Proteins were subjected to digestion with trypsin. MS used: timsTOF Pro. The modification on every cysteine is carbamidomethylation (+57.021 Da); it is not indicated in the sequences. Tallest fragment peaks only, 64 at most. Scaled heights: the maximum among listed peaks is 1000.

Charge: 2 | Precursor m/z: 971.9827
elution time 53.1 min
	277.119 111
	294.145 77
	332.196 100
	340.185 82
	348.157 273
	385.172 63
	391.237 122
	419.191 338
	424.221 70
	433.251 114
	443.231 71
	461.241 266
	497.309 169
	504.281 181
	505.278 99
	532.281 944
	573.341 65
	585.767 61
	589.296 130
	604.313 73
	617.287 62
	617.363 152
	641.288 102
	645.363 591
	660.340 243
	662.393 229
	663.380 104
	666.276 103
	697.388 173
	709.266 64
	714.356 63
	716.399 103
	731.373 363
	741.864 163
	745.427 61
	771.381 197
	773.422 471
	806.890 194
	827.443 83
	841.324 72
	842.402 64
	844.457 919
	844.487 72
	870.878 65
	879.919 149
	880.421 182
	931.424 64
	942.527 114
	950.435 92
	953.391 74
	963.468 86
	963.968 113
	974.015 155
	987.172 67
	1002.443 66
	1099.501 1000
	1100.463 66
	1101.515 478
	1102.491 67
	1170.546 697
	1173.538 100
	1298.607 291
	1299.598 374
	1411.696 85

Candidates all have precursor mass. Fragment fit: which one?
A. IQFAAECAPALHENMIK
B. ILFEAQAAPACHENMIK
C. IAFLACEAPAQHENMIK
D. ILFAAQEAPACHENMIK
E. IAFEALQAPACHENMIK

E, sequence IAFEALQAPACHENMIK. Count of matched b and y ions: 4 for A, 10 for B, 5 for C, 11 for D and 18 for E.

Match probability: 99%
Annotation:
1099.501,y9
532.281,b5
844.457,b8
1170.546,y10
645.363,b6
773.422,b7
419.191,int(AFEA)
1298.607,y11
348.157,int(AFE)
461.241,b4
771.381,y6
880.421,y15++ isotope
504.281,a5
741.864,y13++
617.363,a6
879.919,y15++
391.237,y3
963.968,prec-NH3++ isotope
277.119,int(FE)
641.288,y11-NH3++
332.196,b3
505.278,y4
963.468,prec-NH3++
1411.696,y12
827.443,b8-NH3
443.231,b4-H2O
1002.443,y8
931.424,y7
617.287,y5-NH3
585.767,y10++
745.427,a7